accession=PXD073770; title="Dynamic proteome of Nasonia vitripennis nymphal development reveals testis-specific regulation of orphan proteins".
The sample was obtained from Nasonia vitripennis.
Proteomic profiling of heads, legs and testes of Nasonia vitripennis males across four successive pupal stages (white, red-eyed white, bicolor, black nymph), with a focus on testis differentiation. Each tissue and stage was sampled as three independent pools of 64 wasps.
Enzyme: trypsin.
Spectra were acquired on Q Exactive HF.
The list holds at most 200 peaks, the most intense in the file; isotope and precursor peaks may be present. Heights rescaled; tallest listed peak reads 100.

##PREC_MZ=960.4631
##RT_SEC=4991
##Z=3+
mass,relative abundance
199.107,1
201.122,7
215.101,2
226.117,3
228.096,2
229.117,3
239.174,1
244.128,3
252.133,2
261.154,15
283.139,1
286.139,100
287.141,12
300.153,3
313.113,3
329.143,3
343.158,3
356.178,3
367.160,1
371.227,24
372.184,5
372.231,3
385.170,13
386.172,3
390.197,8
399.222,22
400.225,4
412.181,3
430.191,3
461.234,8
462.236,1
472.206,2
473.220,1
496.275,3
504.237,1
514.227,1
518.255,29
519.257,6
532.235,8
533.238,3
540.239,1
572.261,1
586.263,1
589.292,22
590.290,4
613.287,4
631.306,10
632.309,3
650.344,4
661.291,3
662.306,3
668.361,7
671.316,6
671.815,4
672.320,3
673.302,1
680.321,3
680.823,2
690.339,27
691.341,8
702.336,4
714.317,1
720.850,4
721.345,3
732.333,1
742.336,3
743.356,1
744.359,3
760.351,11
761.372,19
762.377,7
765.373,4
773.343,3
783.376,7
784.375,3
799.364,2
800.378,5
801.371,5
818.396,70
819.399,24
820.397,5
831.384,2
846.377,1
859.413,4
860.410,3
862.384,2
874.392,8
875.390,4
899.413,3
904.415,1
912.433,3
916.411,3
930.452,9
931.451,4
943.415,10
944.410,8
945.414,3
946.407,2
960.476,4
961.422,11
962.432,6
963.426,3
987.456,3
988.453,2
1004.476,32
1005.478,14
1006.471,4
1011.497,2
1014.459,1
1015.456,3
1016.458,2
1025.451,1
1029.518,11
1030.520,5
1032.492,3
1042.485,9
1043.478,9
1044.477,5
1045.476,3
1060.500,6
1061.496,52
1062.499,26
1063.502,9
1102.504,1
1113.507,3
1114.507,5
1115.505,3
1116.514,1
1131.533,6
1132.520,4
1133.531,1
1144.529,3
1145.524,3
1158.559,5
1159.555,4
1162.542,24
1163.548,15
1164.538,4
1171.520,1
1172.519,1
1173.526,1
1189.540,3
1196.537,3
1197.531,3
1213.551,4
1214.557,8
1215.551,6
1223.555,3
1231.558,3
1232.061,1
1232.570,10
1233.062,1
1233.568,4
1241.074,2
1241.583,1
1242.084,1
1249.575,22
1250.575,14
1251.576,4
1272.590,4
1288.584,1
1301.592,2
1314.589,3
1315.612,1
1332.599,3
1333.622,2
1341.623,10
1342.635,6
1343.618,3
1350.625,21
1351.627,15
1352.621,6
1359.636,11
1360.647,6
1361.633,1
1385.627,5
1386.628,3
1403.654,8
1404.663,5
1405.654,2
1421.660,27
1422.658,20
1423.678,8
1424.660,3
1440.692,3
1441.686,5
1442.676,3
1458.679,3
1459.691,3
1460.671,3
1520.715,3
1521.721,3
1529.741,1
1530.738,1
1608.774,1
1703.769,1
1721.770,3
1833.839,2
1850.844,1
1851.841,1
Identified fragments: 261.154 y2 +NK, 390.197 y3 +E, 461.234 y4 +A, 518.255 y5 +G, 589.292 y6 +A, 690.339 y7 +T, 761.372 y8 +A, 818.396 y9 +G, 1004.476 y10 +W, 1061.496 y11 +G, 1162.542 y12 +T, 1249.575 y13 +S, 1350.625 y14 +T, 1421.660 y15 +A, 1520.715 y16 +V, 1850.844 y19 +ENS, 1241.074 y25(2+), 286.139 b3 +AVD, 399.222 b4 +L, 496.275 b5 +P, 668.361 b7 +TA, 930.452 b9 +DF, 1029.518 b10 +V, 1158.559 b11 +E, 1359.636 b13 +NS, 1529.741 b15 +VA, 244.128 y2-17, 372.184 y3-18, 572.261 y6-17, 800.378 y9-18, 801.371 y9-17, 987.456 y10-17, 1043.478 y11-18, 1144.529 y12-18, 1231.558 y13-18, 1403.654 y15-18, 650.344 b7-18, 765.373 b8-18, 1341.623 b13-18, 1440.692 b14-18, 1441.686 b14-17, 371.227 a4, 199.107 internal PT, 201.122 internal DL-28, 215.101 internal VD, 229.117 internal DL, 329.143 internal AGAE, 343.158 internal VEN, 385.170 internal PTAD, 430.191 internal VENS, 532.235 internal PTADF, 631.306 internal PTADFV, 287.141 b3 M+1, 372.231 a4 M+1, 386.172 internal PTAD M+1, 400.225 b4 M+1, 462.236 y4 M+1, 519.257 y5 M+1, 533.238 internal PTADF M+1, 590.290 y6 M+1, 632.309 internal PTADFV M+1, 691.341 y7 M+1, 762.377 y8 M+1, 819.399 y9 M+1, 820.397 y9 M+2, 931.451 b9 M+1, 988.453 y10-17 M+1, 1005.478 y10 M+1, 1030.520 b10 M+1, 1044.477 y11-18 M+1, 1045.476 y11-18 M+2, 1062.499 y11 M+1, 1063.502 y11 M+2, 1145.524 y12-18 M+1, 1159.555 b11 M+1, 1163.548 y12 M+1, 1241.583 y25(2+) M+1, 1242.084 y25(2+) M+2, 1250.575 y13 M+1, 1251.576 y13 M+2, 1342.635 b13-18 M+1, 1351.627 y14 M+1, 1352.621 y14 M+2, 1360.647 b13 M+1, 1404.663 y15-18 M+1, 1405.654 y15-18 M+2, 1422.658 y15 M+1, 1521.721 y16 M+1, 1530.738 b15 M+1, 1851.841 y19 M+1
Proposed sequence: AVDLPTADFVENSVATSTGWGATAGAENK, 99%
Elemental formula: C124H191N33O46
Explained intensity: 73%
Backbone bonds with an ion: 22 of 28
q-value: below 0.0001
Source protein: Peptidase S1 domain-containing protein (100114610, A0A7M7IQW6)
Location: 140-168
Species: Nasonia vitripennis
Order not shown by the fragments: A1-D3, T6-A7, D8-F9, N12-S13, N28-K29